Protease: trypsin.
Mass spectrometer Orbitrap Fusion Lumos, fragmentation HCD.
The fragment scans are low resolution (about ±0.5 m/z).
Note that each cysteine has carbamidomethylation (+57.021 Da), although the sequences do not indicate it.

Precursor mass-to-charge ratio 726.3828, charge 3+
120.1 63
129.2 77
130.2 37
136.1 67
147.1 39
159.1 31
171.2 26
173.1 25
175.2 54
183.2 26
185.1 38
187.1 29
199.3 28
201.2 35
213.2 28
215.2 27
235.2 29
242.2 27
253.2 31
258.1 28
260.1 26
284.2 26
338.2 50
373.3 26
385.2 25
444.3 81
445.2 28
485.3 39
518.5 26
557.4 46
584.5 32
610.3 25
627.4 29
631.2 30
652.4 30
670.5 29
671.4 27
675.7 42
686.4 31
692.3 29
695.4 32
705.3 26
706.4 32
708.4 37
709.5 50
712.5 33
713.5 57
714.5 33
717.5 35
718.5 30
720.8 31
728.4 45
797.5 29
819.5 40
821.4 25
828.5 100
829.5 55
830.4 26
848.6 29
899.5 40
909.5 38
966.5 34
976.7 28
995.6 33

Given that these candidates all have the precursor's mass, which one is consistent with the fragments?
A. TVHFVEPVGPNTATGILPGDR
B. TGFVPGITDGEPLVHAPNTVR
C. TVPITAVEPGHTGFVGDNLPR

A

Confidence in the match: very high
Fragment matches: imm F 120.1; a2 173.1; y1 175.2; b2-H2O 183.2; b2 201.2; b3 338.2; y4 444.3; y4 isotope 445.2; b4 485.3; y5 557.4; b5 584.5; y6-H2O 652.4; y6 670.5; b13^2+ 675.7; b6-H2O 695.4; b6 713.5; b6 isotope 714.5; precursor-H2O^3+ 720.8; y16^2+ 797.5; y8 828.5; y8 isotope 829.5; y9 899.5; b8 909.5; b9 966.5